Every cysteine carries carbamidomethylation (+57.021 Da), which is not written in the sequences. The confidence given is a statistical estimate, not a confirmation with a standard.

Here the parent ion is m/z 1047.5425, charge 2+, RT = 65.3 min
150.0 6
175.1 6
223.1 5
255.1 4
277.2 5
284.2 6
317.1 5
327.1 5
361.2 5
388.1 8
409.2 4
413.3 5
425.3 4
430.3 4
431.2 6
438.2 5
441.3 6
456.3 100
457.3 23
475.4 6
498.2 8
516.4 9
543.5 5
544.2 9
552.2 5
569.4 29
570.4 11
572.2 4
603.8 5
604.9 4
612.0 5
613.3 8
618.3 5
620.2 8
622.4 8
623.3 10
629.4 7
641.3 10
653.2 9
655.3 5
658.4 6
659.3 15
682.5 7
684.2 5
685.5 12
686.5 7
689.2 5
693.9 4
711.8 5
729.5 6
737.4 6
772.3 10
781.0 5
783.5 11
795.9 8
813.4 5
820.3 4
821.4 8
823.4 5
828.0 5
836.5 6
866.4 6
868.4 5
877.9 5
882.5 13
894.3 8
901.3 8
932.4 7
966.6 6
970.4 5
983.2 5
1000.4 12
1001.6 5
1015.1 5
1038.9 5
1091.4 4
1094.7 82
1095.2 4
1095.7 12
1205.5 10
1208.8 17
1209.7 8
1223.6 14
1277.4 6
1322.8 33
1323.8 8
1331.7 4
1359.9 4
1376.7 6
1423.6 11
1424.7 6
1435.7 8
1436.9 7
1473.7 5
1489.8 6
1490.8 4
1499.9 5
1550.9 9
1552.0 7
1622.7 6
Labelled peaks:
y1 175.1
y4 456.3
y5 569.4
y6 682.5
y7 783.5
y8 882.5
y10 1094.7
y11 1208.8
y12 1322.8
y14 1550.9
b4 431.2
b5 544.2
b6 659.3
b7 772.3
b9 1000.4
y4-18 438.2
b4-18 413.3
b6-18 641.3
b8-18 868.4
a5 516.4
y4 M+1 457.3
y5 M+1 570.4
b9 M+1 1001.6
y11 M+1 1209.7
y12 M+1 1323.8
y14 M+1 1552.0
Peptide: ADEDLDLNNPDVTLIPALR - 0.99
Modifications: none; Formula: C90H148N24O33; Precursor error: +3.0 ppm; Explained intensity: 50%; Protein: Uncharacterized protein (Nmar_1547, A9A4Y9); Location: 489-507; Order not fixed by the main ion series: A1-D4, P10-D11, P16-L18

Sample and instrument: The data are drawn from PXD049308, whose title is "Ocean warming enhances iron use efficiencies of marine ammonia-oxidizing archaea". Source species: Nitrosopumilus maritimus SCM1. Protein digestion was performed with trypsin. Mass spectrometer: Orbitrap Fusion. Low-resolution MS/MS; allow 0.5 m/z on fragment masses.